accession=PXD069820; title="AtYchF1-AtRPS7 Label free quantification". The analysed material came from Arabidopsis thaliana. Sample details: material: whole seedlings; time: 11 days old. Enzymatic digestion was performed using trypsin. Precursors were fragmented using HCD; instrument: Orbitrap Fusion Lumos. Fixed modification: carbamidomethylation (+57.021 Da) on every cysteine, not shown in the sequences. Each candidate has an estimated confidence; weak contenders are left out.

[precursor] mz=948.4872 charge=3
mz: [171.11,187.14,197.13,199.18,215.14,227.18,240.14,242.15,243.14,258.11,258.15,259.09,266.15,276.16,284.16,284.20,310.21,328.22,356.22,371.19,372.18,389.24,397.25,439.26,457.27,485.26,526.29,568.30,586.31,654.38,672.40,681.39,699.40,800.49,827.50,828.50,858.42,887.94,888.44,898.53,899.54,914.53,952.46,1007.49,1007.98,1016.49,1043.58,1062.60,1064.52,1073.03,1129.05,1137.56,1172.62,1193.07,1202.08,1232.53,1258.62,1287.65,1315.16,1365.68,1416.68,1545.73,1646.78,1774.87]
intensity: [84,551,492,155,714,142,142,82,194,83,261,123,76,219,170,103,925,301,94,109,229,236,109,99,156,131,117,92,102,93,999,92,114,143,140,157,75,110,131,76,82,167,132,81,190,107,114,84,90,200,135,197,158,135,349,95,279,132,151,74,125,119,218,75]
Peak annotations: 187.14 a2; 197.13 b2-18; 199.18 int(LL-28); 215.14 b2; 227.18 int(LL); 242.15 int(LQ); 243.14 int(LE); 258.11 int(QE); 258.15 y2-18; 259.09 int(EE); 266.15 int(PSV-18); 276.16 y2; 284.16 int(PSV); 310.21 b3-18; 328.22 b3; 356.22 int(LLE); 371.19 int(ELQ); 372.18 int(LEE); 389.24 y3; 397.25 int(PSVI); 457.27 int(TLLE); 485.26 int(LLEE); 526.29 int(PSVIE); 654.38 y6-18; 672.40 y6; 681.39 b6-18; 699.40 b6; 800.49 y7; 887.94 y15^2+; 888.44 y15^2+ 13C; 914.53 y8; 952.46 y16^2+; 1007.49 y17-18^2+; 1007.98 y17-17^2+; 1016.49 y17^2+; 1043.58 y9; 1064.52 y18-17^2+; 1073.03 y18^2+; 1129.05 y19-17^2+; 1137.56 y19^2+; 1172.62 y10; 1193.07 y20-18^2+; 1202.08 y20^2+; 1258.62 y21^2+; 1287.65 y11; 1315.16 y22^2+; 1365.68 y23^2+; 1416.68 y12; 1545.73 y13; 1646.78 y14; 1774.87 y15
Ranked matches:
#1 ITLLEELQEKTEEDEENKPSVIEK | firm
Elemental formula: C122H203N29O48; Theoretical neutral mass: 2842.4335 Da; Precursor error: +2.2 ppm; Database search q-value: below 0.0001